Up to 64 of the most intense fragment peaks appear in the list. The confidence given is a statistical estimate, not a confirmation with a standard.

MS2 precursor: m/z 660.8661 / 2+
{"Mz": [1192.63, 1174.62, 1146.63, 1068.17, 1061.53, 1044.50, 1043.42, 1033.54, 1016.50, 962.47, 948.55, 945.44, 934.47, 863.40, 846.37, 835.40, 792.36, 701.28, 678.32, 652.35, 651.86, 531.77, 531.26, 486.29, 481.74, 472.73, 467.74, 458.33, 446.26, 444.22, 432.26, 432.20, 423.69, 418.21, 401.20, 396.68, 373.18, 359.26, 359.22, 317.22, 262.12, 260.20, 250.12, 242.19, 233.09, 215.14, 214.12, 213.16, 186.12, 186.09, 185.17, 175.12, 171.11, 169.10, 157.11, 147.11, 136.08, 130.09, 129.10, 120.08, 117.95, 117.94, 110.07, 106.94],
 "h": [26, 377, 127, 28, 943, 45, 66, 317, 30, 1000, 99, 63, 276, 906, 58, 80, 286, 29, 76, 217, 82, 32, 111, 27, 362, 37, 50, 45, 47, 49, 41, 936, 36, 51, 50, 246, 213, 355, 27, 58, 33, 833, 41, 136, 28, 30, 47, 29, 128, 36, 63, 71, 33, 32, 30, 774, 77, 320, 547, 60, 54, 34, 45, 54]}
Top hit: RTDASFNAVVLK
Reliability: near certain
Not ruled out: none
Elemental formula: C58H97N17O18; Cleavages seen: 8 of 11; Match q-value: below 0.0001; Measured neutral mass: 1319.718 Da; Order taken from the database: R1-D3, S5-F6
Fragment ions:
ion	m/z
F immonium	120.08
y1-H2O	129.10
y1-NH3	130.09
y1	147.11
int(AV)	171.11
int(VL-CO)	185.17
int(NA)	186.09
int(VL)	213.16
y2-H2O	242.19
y2	260.20
int(FN)	262.12
y3	359.26
b3	373.18
b7(2+)	396.68
b8-NH3(2+)	423.69
b8(2+)	432.20
b4	444.22
y4	458.33
b9-H2O(2+)	472.73
b9(2+)	481.74
p-H2O(2+)	651.86
p-NH3(2+)	652.35
b6	678.32
b7	792.36
a8	835.40
b8-NH3	846.37
b8	863.40
a9	934.47
b9-NH3	945.44
y9	948.55
b9	962.47
a10	1033.54
b10-NH3	1044.50
b10	1061.53
a11	1146.63
b11	1174.62

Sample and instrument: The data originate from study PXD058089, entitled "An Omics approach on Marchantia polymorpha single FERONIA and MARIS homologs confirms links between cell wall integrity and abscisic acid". The biological source of the sample is Marchantia polymorpha. Experimental condition: run type: fraction series; material: thallus with rhizoids; pooled conditions: Tak-1, Tak-2, Mpfer-1, Mpmri-1; extract: strong cation exchange fractionation; fraction: SCX fraction 8. Proteolysis was carried out with trypsin. These are HCD spectra acquired on Q Exactive Plus.